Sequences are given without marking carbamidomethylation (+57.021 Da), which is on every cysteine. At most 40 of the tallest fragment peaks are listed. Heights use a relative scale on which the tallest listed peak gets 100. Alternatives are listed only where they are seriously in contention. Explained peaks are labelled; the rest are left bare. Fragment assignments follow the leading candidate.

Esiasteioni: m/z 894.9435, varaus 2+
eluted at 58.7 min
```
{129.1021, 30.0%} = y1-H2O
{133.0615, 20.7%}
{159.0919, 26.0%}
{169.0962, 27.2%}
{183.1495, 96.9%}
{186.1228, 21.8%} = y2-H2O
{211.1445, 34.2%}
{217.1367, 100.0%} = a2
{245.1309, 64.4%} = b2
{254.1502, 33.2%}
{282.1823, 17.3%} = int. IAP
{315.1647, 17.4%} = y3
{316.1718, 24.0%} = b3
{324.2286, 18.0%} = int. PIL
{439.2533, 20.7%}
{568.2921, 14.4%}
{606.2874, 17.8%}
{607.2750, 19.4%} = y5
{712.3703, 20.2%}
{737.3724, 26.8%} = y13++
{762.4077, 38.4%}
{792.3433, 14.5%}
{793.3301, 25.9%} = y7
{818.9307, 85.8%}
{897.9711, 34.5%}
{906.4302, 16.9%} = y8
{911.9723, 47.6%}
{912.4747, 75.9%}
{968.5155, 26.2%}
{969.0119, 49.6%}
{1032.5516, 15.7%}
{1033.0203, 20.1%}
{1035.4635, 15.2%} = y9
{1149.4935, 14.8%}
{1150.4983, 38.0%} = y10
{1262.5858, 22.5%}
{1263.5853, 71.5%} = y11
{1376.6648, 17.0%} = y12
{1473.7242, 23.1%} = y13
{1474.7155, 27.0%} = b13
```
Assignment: MIAPILDEIADEYQ(-nh3)GK [0.70]

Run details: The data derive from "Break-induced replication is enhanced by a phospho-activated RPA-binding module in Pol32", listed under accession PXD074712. Species in the dataset: Escherichia coli and Saccharomyces cerevisiae. Trx-Pol32 RBM kinase reactions were reduced with TCEP, alkylated with iodoacetamide, desalted, digested with trypsin, cleaned up on C18, with optional TiO2 phosphopeptide enrichment. nanoLC on PepMap Neo C18, Orbitrap Exploris 480 with FAIMS, DDA HCD. Sample details: material: recombinant Trx-Pol32 RBM (aa 248-264) fusion protein expressed in E. coli; treatment: in vitro kinase reaction with TAP-tagged Cka2. Enzyme used for proteolysis: trypsin. These are HCD spectra acquired on Orbitrap Exploris 480.